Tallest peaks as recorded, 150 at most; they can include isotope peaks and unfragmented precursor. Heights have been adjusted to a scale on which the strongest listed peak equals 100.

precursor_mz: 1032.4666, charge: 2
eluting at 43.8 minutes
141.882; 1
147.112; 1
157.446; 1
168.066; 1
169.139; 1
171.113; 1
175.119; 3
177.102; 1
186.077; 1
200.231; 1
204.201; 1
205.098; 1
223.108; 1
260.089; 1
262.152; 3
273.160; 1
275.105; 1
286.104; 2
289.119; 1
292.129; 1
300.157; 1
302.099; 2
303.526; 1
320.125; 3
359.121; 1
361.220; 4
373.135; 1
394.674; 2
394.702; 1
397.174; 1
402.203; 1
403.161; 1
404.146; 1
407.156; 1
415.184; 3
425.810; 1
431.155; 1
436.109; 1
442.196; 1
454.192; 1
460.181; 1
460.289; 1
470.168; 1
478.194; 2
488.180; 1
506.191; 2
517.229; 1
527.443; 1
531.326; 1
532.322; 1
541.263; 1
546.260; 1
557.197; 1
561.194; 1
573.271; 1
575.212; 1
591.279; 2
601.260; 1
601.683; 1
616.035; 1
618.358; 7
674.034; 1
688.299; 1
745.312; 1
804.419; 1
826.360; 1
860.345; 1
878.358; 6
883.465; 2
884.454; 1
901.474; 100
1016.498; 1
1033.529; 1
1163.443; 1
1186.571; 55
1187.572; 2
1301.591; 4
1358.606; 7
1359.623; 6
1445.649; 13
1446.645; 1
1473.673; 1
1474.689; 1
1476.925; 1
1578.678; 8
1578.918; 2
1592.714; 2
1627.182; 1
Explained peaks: 175.12 y1, 262.15 y2, 361.22 y3, 460.29 y4, 531.33 y5, 618.36 y6, 804.42 y8, 901.47 y9, 1016.50 y10, 1186.57 y12, 1301.59 y13, 1358.61 y14, 1445.65 y15, 1592.71 y16, 171.11 b2, 300.16 b3, 415.18 b4, 878.36 b9, 1163.44 b12, 883.47 y9-H2O, 884.45 y9-NH3, 397.17 b4-H2O, 454.19 b5-H2O, 601.26 b6-H2O, 688.30 b7-H2O, 745.31 b8-H2O, 860.35 b9-H2O, 177.10 internal GF-CO, 205.10 internal GF, 260.09 internal SGD, 286.10 internal GDP(+15.99), 292.13 internal GFS, 302.10 internal GED, 320.13 internal DGF, 359.12 internal GEDG, 373.14 internal SGDP(+15.99), 407.16 internal DGFS, 442.20 internal PGESA, 541.26 internal PGESAV, 1187.57 y12 isotope, 1446.65 y15 isotope
Matches: {"IGEDGFSGDP(+15.99)GDPGESAVVSR": "fair, 75%", "something unlisted": "speculative, 25%"}
Neutral mass: 2062.919 Da

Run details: Organism: Schistosoma mansoni. Conditions of this sample: material: esophageal fragment; time: adult, 45 days after mouse infection. For digestion, trypsin was used.